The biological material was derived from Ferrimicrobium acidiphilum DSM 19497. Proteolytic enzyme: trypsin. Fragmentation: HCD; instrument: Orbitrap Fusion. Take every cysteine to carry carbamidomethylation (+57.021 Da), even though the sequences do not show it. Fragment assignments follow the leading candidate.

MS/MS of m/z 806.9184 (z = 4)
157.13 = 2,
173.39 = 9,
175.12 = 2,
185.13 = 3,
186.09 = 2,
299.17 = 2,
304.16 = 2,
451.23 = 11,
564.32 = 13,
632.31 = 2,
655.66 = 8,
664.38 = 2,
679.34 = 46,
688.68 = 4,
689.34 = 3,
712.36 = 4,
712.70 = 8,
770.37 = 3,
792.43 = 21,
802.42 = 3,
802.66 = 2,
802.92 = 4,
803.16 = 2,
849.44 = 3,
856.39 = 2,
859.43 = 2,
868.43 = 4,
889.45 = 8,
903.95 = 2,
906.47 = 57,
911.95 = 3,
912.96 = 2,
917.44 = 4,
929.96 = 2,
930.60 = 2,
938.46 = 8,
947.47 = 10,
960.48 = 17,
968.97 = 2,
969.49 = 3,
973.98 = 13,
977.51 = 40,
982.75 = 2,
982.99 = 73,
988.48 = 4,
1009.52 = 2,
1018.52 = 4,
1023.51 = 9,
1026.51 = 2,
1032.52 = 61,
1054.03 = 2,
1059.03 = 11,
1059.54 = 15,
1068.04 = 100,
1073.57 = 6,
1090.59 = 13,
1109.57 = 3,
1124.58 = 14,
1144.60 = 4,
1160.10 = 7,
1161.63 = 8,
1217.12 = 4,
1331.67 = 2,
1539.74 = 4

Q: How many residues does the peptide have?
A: 30 residues long.

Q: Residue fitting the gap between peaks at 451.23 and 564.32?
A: The gap is 113.09, which matches leucine or isoleucine (L/I), residue mass 113.08.

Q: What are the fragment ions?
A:
- 175.12: y1
- 304.16: y2
- 451.23: y3
- 564.32: y4
- 679.34: y5
- 792.43: y6
- 906.47: y7
- 977.51: y8
- 1090.59: y9
- 1161.63: y10
- 856.39: b7
- 1026.51: b9
- 1539.74: b14
- 770.37: b14²⁺
- 868.43: b16²⁺
- 911.95: b17²⁺
- 947.47: b18²⁺
- 982.99: b19²⁺
- 655.66: b19³⁺
- 1032.52: b20²⁺
- 688.68: b20³⁺
- 1068.04: b21²⁺
- 712.36: b21³⁺
- 1124.58: b22²⁺
- 1160.10: b23²⁺
- 1217.12: b24²⁺
- 849.44: b25³⁺
- 889.45: y7-NH3
- 960.48: y8-NH3
- 1073.57: y9-NH3
- 1144.60: y10-NH3
- 859.43: b16-H2O²⁺
- 938.46: b18-H2O²⁺
- 973.98: b19-H2O²⁺
- 1023.51: b20-H2O²⁺
- 1059.03: b21-H2O²⁺
- 802.42: precursor-H2O⁴⁺
- 802.66: precursor-NH3⁴⁺
- 157.13: int. AL-CO
- 185.13: int. AL
- 186.09: int. AN
- 299.17: int. LAN
- 712.70: b21³⁺+i
- 802.92: precursor-NH3⁴⁺+i
- 803.16: precursor-NH3⁴⁺+2i
- 1059.54: b21-H2O²⁺+i

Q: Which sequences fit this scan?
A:
1. EQNSFLHGITFAGHPVSAAVALANLDIFER | 0.99